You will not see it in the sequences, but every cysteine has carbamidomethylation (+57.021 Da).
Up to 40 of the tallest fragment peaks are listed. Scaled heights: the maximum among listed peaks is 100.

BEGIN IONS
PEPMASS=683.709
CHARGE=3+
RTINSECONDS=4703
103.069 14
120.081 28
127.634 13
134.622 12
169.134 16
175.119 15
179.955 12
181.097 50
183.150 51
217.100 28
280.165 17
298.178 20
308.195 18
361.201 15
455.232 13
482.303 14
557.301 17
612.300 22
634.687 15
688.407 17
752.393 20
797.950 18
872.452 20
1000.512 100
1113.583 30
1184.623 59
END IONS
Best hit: M(ox)PPLPVTLALGAFLNHWR (high)
Formula: C97H149N25O22S
Explained intensity: 70%
Cleavages seen: 8 of 17
Protein's organism: Homo sapiens
Identified fragments: y8 = 1000.512, y10 = 1184.623, b2-CH4SO = 181.097, immonium F = 120.081, a2 = 217.100, y4 = 612.300, y6 = 872.452, int. PVT = 298.178, int. PPL = 308.195, y14^2 = 797.950, y9^2 = 557.301, b7-CH4SO = 688.407, int. PVT-H2O = 280.165, y1 = 175.119, y2 = 361.201, b4 = 455.232

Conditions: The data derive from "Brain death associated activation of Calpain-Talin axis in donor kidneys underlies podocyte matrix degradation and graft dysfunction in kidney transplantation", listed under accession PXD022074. In terms of species, the sample is from Homo sapiens. Proteins were proteolysed with trypsin. Acquired on Q Exactive HF.